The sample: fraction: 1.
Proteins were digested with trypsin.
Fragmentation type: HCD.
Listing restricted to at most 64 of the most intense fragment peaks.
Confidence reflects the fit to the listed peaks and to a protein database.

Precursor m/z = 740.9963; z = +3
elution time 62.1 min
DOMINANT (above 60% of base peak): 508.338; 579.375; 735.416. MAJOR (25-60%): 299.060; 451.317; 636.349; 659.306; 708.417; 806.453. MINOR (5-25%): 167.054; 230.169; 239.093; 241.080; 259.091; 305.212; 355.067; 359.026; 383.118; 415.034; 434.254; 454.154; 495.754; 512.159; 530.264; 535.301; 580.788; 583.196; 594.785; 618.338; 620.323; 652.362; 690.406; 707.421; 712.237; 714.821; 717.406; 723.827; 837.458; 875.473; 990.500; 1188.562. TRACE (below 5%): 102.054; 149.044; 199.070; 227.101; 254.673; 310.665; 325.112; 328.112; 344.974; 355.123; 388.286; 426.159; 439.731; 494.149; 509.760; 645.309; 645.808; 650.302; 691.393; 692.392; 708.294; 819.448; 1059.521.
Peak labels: 451.317 (y1) | 508.338 (y2) | 254.673 (y2^2+) | 579.375 (y3) | 708.417 (y4) | 837.458 (y5) | 434.254 (b1) | 535.301 (b2) | 636.349 (b3) | 735.416 (b4) | 806.453 (b5) | 690.406 (y4-18) | 691.393 (y4-17) | 819.448 (y5-18) | 618.338 (b3-18) | 717.406 (b4-18) | 875.473 (b6-98) | 990.500 (b7-98) | 707.421 (a4) | 241.080 (internal EE-18) | 259.091 (internal EE) | 102.054 (E immonium) | 305.212 (tag ion)
Proposed sequence: [+304.2071]-ETTVAS[+79.9663]DS[+79.9663]EEEAGK[+304.2071] (98%)
PTMs: a TMTpro tag on the N-terminus, phosphorylation on S6, phosphorylation on S8 and a TMTpro tag on K14; Formula: C73[13C]14H145N17[15N]4O41P2; Precursor error: -2.8 ppm; Bond coverage: 10 of 13; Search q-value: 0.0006; Precursor neutral mass: 2219.967 Da